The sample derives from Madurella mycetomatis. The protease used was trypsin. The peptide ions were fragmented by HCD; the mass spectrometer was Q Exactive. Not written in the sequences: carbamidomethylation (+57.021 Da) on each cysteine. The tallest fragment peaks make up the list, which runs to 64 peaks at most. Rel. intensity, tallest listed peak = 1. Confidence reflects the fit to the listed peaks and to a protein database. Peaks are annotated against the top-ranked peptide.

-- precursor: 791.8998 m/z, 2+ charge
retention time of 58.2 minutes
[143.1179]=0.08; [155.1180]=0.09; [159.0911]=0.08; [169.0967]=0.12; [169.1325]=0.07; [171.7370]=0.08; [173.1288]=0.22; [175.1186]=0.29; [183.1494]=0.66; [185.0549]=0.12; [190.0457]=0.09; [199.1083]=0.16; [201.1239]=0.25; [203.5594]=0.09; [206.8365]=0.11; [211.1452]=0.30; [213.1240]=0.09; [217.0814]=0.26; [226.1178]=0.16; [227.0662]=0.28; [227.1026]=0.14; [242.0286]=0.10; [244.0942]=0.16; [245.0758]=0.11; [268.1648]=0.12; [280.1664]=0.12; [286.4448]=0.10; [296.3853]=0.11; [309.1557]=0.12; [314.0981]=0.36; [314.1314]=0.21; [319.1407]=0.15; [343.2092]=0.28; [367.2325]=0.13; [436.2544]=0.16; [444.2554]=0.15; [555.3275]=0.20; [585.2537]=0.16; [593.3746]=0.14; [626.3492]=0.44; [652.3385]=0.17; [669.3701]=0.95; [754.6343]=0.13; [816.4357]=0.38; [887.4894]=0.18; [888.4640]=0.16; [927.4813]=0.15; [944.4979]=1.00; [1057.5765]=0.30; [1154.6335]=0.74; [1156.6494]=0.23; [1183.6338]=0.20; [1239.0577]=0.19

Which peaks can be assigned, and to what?
175.12 = y1, 343.21 = y3, 444.26 = y4, 669.37 = y6, 816.44 = y7, 887.49 = y8, 944.50 = y9, 1057.58 = y10, 1154.63 = y11, 626.35 = y12 2+, 245.08 = b2, 652.34 = y6-NH3, 927.48 = y9-NH3, 227.07 = b2-H2O, 314.10 = b3-H2O, 217.08 = a2, 169.10 = int. PA, 183.15 = int. PI-CO, 199.11 = int. TP, 211.15 = int. PI, 226.12 = int. PQ, 268.16 = int. PIG, 436.25 = int. PPIGA

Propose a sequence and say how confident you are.
[Acetyl]-SDSPPIGAFPQTPAR
Conf.: 0.99